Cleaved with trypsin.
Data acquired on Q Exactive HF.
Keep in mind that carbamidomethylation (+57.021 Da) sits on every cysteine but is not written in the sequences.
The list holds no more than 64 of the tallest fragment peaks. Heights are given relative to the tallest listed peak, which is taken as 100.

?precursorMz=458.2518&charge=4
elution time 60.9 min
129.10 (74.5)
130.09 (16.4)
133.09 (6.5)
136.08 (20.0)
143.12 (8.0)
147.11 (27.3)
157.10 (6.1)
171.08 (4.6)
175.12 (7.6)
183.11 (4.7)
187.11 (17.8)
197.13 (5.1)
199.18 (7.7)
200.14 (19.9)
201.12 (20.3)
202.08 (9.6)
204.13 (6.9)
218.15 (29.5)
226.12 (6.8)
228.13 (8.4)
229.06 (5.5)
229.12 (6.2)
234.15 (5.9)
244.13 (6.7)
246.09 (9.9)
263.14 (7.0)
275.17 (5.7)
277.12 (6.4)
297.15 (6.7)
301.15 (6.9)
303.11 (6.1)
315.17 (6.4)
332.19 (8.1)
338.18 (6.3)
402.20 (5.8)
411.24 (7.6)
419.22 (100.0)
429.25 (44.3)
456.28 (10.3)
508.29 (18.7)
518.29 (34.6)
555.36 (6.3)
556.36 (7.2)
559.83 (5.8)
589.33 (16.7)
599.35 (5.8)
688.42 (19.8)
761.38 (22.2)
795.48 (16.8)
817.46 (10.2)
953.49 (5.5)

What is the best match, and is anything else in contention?
VDKIVLNMGVGDAVSNAK (almost certain, 99%)

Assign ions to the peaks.
147.11 y1 +K; 218.15 y2 +A; 332.19 y3 +N; 419.22 y4 +S; 518.29 y5 +V; 589.33 y6 +A; 761.38 y8 +GD; 456.28 b4; 129.10 y1-H2O; 130.09 y1-NH3; 200.14 y2-H2O; 201.12 y2-NH3; 315.17 y3-NH3; 402.20 y4-NH3; 187.11 a2; 157.10 GV internal; 202.08 SN internal; 228.13 LN internal; 244.13 DK internal; 246.09 NM internal; 301.15 VSN internal; 303.11 NMG internal